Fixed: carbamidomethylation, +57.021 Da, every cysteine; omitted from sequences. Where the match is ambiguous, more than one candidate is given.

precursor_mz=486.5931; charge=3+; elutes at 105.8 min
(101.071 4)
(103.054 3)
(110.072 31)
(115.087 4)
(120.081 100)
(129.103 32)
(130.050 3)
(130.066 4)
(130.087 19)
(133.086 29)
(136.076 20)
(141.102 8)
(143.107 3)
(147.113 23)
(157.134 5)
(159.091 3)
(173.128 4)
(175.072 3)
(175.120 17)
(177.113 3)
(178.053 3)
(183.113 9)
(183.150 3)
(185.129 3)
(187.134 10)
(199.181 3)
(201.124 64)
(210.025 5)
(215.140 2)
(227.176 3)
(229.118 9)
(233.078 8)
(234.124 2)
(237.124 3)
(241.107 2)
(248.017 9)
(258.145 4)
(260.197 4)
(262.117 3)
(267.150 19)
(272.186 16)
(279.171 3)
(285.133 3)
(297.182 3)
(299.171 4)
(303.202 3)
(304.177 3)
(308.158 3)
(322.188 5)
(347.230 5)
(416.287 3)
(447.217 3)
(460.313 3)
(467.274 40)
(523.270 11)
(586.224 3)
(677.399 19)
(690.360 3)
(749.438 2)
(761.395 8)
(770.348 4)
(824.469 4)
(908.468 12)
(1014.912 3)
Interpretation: DLALHFADDISIK
How sure: firm, 99%
Precursor error: +0.9 ppm | Cleavages seen: 9 of 12 | Protein: Centrosome-associated protein 350 (CEP350, Q5VT06) | Taxon: Homo sapiens | Residues whose order the peaks leave open: D1-L2, A3-L4
Assignments: {"y1": 147.11, "y2": 260.20, "y3": 347.23, "y4": 460.31, "y6": 690.36, "y7": 761.40, "y8": 908.47, "y9++": 523.27, "b2": 229.12, "y1-H2O": 129.10, "y1-NH3": 130.09, "y5-H2O++": 279.17, "a2": 201.12, "int(LA-CO)": 157.13, "int(LA)": 185.13, "int(HF)": 285.13, "int(ALH)": 322.19, "imm(H)": 110.07, "imm(F)": 120.08}

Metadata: Source organism: Homo sapiens. The study identifies the protein content of purified human centrosomes. Two independently prepared centrosome fractions were analysed by nanoLC-MS/MS and their protein contents compared. The sample: material: purified centrosomes; extract: centrosome fraction; method: nanoLC-MS/MS, Q Exactive. The digestion used trypsin. Frag. method: HCD.